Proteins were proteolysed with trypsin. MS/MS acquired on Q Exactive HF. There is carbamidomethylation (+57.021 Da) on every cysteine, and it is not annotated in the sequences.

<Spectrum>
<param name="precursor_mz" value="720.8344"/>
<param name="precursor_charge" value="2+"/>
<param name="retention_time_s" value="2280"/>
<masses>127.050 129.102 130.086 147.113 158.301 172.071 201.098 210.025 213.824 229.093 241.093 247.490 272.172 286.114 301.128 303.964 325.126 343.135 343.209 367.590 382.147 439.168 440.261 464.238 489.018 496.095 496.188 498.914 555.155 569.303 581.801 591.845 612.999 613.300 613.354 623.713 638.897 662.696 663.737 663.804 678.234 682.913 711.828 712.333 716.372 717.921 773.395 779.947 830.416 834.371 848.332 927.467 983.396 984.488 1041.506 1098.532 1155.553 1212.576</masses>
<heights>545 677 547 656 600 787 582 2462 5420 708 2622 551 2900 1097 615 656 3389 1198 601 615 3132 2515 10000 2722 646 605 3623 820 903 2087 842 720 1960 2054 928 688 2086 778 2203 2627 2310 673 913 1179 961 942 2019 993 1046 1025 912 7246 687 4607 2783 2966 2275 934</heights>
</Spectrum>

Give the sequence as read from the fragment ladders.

The neutral mass calculated from the precursor m/z 720.8344 and charge 2+ is 1439.654 Da.

y-ion ladder, read starting at the C-terminus, from H2O plus a proton (19.018):
y2 272.172: +253.154 = a gap that fits P + R (order open)
y3 343.209: +71.037 = A
y4 440.261: +97.052 = P
y5 569.303: +129.042 = maybe E
y6 716.372: +147.069 = F
y7 773.395: +57.023 = G
y8 830.416: +57.021 = G
y9 927.467: +97.051 = P
y10 984.488: +57.021 = G
y11 1041.506: +57.018 = G
y12 1098.532: +57.026 = G
y13 1155.553: +57.021 = G
y14 1212.576: +57.023 = G
Difference between MH+ and the last y ion: 228.09 = a gap that fits M + P, or N + N (order open)

From a start of one proton (1.007), the b ions read from the N-terminal end:
b? 172.071: +171.064 = a gap that fits G + N (order open)
b? 229.093: +57.022 = G
b? 286.114: +57.021 = G
b? 343.135: +57.021 = G

Reading, N- to C-terminus: <gap 171.064>GGGGGGPGGF<gap 129.042>PA<gap 253.154> (unresolved stretches are given as masses).

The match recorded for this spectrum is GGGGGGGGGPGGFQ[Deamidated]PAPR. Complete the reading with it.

- GGG: calculated 171.064, observed 171.064
- Q[Deamidated]: calculated 129.043, observed 129.042
- PR: calculated 253.154, observed 253.154
Its calculated mass is 1439.654 Da, and the precursor gives 1439.654.

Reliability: firm, 99%
Fragment assignments:
ion	m/z
b3	172.071
a4	201.098
b4	229.093
y2	272.172
b5	286.114
b6-H2O	325.126
b6	343.135
y3	343.209
b7-H2O	382.147
b8-H2O	439.168
y4	440.261
y9²⁺	464.238
b9-H2O	496.188
y5	569.303
precursor-H2O²⁺	711.828
precursor-H2O²⁺ isotope	712.333
y6	716.372
y7	773.395
y8	830.416
y9	927.467
b14-H2O	983.396
y10	984.488
y11	1041.506
y12	1098.532
y13	1155.553
y14	1212.576